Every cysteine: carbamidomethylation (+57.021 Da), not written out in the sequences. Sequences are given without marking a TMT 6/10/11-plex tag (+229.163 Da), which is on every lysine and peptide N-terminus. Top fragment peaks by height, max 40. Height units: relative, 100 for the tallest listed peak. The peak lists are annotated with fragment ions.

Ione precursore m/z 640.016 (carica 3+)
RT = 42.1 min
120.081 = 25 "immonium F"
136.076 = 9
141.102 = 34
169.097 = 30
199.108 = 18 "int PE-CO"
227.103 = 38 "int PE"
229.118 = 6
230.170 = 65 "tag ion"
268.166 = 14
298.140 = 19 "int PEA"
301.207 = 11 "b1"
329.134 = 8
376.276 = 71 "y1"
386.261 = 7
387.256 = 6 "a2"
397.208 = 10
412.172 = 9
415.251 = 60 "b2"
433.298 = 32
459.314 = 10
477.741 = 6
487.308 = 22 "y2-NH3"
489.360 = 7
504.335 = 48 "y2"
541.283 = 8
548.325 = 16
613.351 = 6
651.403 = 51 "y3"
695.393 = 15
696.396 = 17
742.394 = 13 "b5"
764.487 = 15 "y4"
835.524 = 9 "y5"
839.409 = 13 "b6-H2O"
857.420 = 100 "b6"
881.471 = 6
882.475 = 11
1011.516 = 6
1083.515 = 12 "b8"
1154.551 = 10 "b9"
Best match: ANPETDPEALFQK
Probability: 0.99
Formula: C80[13C]8H138N18[15N]2O27 | Theoretical neutral mass: 1917.0249 Da | Cleavages seen: 9 of 12 | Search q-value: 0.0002 | Observed mass: 1917.026 Da | Stretches of unproven order: P3-T5, P7-E8

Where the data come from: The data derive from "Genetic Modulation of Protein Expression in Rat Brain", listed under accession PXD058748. This sample is of Rattus norvegicus origin. Experimental condition: material: whole brain. Enzymatic digestion was performed using trypsin. The spectra come from Orbitrap Fusion, and fragmentation was by HCD.